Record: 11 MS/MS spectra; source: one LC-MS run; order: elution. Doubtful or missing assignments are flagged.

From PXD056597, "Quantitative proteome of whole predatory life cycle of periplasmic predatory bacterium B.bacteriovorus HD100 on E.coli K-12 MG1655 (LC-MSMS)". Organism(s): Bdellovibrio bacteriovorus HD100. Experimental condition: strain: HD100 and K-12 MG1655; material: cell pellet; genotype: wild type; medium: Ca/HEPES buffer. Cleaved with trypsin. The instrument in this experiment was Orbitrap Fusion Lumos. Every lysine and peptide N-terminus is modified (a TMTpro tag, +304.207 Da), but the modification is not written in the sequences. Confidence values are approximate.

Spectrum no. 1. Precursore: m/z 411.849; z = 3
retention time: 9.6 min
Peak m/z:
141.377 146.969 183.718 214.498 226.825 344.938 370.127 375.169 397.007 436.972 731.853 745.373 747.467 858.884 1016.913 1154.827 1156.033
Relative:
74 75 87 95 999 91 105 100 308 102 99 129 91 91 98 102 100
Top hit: unassigned

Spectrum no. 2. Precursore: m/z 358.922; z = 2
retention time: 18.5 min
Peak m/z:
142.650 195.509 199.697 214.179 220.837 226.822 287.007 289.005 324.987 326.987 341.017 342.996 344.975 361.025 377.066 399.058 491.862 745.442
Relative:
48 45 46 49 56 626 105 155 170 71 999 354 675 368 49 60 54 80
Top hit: none found

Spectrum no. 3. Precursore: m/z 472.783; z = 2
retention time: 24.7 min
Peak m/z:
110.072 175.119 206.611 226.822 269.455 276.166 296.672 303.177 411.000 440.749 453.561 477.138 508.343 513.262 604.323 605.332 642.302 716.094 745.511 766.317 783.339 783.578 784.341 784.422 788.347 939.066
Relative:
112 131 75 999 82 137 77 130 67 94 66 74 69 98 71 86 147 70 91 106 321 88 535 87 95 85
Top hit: unknown

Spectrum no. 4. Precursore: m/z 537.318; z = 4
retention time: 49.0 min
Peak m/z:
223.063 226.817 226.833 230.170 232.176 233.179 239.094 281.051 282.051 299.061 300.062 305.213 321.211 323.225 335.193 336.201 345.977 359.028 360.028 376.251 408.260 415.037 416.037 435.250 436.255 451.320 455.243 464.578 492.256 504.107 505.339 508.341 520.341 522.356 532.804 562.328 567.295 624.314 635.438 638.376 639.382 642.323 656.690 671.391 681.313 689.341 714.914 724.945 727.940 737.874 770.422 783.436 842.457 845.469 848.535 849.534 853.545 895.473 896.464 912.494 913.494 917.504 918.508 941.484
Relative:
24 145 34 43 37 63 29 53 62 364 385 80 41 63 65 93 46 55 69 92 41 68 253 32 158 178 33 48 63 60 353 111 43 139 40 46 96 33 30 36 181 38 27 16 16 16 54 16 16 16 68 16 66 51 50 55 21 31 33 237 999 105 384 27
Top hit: no peptide assigned

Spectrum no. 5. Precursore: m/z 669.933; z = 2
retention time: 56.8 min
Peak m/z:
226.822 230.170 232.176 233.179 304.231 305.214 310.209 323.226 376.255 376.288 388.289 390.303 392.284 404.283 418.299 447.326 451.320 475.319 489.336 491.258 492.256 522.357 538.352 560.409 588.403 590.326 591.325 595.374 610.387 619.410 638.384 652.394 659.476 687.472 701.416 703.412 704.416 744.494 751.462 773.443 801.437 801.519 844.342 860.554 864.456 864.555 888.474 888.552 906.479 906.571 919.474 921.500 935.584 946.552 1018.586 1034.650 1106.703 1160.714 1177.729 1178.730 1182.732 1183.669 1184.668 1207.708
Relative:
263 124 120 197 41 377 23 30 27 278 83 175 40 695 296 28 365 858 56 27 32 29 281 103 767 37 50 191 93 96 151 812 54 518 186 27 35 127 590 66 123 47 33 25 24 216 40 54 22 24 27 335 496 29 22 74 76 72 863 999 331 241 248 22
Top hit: not identified

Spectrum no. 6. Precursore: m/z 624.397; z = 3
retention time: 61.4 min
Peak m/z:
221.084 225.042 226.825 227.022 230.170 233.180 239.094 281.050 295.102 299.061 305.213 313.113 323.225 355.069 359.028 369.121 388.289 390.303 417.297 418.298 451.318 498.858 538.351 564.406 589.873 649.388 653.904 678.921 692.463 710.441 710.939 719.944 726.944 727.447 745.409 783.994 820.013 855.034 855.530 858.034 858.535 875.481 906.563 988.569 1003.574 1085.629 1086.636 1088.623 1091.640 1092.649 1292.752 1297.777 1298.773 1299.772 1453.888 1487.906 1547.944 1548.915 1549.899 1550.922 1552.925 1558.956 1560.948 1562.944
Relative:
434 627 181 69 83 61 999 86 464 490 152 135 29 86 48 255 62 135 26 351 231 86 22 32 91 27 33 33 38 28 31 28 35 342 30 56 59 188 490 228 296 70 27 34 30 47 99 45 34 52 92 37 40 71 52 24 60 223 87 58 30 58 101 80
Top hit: LPSASDLKK, uncertain
Explained peaks: intact tag (305.213), a1 (390.303), b1 (418.298), y1 (451.318), y3^2 (498.858), y7^2 (678.921), b8^2 (710.939), y8^2 (727.447), b6 (875.481), b7 (988.569), y8 (1453.888)

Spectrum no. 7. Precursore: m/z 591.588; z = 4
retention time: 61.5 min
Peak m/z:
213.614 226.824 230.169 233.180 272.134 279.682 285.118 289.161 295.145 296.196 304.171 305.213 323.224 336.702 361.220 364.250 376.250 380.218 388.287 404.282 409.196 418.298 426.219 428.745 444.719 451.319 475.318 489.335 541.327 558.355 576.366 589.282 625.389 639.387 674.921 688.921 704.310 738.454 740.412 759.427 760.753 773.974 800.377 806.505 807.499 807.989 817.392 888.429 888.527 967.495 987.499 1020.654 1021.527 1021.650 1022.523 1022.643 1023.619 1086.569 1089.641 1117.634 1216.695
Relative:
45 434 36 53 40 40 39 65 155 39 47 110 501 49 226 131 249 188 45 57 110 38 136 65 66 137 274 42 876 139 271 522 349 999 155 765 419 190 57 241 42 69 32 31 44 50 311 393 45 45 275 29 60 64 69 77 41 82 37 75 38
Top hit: unidentified

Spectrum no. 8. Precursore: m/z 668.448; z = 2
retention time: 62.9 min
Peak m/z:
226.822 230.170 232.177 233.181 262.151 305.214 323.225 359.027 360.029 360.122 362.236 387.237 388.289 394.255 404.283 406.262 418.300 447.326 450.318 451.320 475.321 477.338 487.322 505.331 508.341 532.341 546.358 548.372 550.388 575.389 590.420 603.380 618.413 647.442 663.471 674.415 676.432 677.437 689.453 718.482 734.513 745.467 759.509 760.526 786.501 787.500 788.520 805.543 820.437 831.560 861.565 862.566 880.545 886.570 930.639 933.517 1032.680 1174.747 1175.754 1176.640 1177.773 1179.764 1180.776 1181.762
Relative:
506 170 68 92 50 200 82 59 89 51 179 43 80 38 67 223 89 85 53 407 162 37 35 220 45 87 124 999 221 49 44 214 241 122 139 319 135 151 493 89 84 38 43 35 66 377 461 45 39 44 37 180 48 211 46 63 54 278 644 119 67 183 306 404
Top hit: TVIAVPK, probable
Matched intensity: 35%
Explained peaks: intact tag (305.214), b1 (406.262), y1 (451.320), a2 (477.338), b2-H2O (487.322), b2 (505.331), y2 (548.372), a3 (590.420), b3 (618.413), y3 (647.442), b4 (689.453), y4 (718.482), a5 (760.526), b5 (788.520), y5 (831.560), y6 (930.639)

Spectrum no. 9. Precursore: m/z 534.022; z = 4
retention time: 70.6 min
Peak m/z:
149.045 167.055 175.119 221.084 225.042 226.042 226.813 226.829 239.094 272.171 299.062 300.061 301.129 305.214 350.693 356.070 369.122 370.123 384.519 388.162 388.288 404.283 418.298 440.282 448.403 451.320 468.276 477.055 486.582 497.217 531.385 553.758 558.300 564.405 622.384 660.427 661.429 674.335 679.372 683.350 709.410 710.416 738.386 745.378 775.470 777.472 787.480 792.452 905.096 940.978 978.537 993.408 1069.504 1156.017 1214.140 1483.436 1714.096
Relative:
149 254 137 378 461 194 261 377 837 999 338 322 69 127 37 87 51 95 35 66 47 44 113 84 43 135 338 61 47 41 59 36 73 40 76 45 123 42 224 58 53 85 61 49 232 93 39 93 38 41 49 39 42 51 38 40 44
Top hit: YPNLWHYSHMIDPR, uncertain; alternatively YPNLWHYSHMLDPR, outside chance
The I/L forms fit the peaks equally well.
Explained peaks for the leading candidate: y1 (175.119), y2 (272.171), intact tag (305.214), internal HYS (388.162), a1 (440.282), b1 (468.276), internal HMID (497.217), b6^2 (558.300), b3 (679.372), b8^2 (683.350), b4 (792.452), b5 (978.537)

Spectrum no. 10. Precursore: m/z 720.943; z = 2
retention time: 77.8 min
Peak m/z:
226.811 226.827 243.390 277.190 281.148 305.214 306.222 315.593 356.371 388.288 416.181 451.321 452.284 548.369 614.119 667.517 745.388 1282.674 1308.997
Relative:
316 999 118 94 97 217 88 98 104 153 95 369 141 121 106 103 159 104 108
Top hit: unassigned

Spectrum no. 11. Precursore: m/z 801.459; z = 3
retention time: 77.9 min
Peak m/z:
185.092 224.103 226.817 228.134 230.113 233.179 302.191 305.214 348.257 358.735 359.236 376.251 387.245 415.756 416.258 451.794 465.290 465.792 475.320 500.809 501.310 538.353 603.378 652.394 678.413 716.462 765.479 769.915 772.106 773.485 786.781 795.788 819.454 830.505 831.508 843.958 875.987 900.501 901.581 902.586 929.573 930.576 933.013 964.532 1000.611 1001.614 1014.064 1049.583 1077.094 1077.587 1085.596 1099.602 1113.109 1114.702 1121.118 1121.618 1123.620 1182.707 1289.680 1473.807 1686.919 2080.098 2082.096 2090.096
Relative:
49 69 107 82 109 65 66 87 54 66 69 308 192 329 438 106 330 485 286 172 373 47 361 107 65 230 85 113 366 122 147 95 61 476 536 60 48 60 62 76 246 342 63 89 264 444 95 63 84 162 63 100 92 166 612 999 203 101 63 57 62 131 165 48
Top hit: unknown